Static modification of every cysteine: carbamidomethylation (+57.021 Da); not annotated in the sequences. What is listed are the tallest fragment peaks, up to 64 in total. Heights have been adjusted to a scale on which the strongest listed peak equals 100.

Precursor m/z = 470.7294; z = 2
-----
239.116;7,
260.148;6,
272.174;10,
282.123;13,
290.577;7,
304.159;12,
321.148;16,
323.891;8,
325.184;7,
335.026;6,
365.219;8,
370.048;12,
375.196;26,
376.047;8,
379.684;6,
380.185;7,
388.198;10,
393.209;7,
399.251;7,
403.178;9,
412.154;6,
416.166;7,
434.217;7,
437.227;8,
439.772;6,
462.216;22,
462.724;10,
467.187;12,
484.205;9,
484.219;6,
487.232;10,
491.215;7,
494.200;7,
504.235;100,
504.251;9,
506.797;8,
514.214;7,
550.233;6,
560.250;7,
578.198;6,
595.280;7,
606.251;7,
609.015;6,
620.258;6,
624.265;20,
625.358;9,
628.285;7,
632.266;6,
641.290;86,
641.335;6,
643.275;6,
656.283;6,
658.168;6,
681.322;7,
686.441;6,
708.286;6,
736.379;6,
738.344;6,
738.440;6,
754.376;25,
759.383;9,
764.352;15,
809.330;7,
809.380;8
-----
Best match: WLHEAER
Probability: 99%
Chemical formula: C42H61N13O12 | Bond coverage: 5 of 6 | Measured neutral mass: 939.444 Da | Cleavage: one end was not made by the enzyme | Residues whose order the peaks leave open: E6-R7
Fragment assignments:
-----
239.116;7 [none],
260.148;6 [none],
272.174;10 [a(2)],
282.123;13 [none],
290.577;7 [none],
304.159;12 [y(2)],
321.148;16 [y(5)^2+],
323.891;8 [none],
325.184;7 [none],
335.026;6 [none],
365.219;8 [none],
370.048;12 [none],
375.196;26 [y(3)],
376.047;8 [none],
379.684;6 [none],
380.185;7 [none],
388.198;10 [none],
393.209;7 [none],
399.251;7 [none],
403.178;9 [none],
412.154;6 [none],
416.166;7 [none],
434.217;7 [none],
437.227;8 [b(3)],
439.772;6 [none],
462.216;22 [prec-NH3^2+],
462.724;10 [none],
467.187;12 [none],
484.205;9 [none],
484.219;6 [none],
487.232;10 [none],
491.215;7 [none],
494.200;7 [none],
504.235;100 [y(4)],
504.251;9 [none],
506.797;8 [none],
514.214;7 [none],
550.233;6 [none],
560.250;7 [none],
578.198;6 [none],
595.280;7 [none],
606.251;7 [none],
609.015;6 [none],
620.258;6 [none],
624.265;20 [y(5)-NH3],
625.358;9 [none],
628.285;7 [none],
632.266;6 [none],
641.290;86 [y(5)],
641.335;6 [none],
643.275;6 [none],
656.283;6 [none],
658.168;6 [none],
681.322;7 [none],
686.441;6 [none],
708.286;6 [none],
736.379;6 [y(6)-H2O],
738.344;6 [none],
738.440;6 [none],
754.376;25 [y(6)],
759.383;9 [none],
764.352;15 [none],
809.330;7 [none],
809.380;8 [none]
-----

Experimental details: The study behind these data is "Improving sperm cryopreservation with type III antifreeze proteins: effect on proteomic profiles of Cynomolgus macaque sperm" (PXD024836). Recorded for this sample: organism: Macaca fascicularis; material: sperm. Proteins were subjected to digestion with trypsin. Recorded on timsTOF Pro.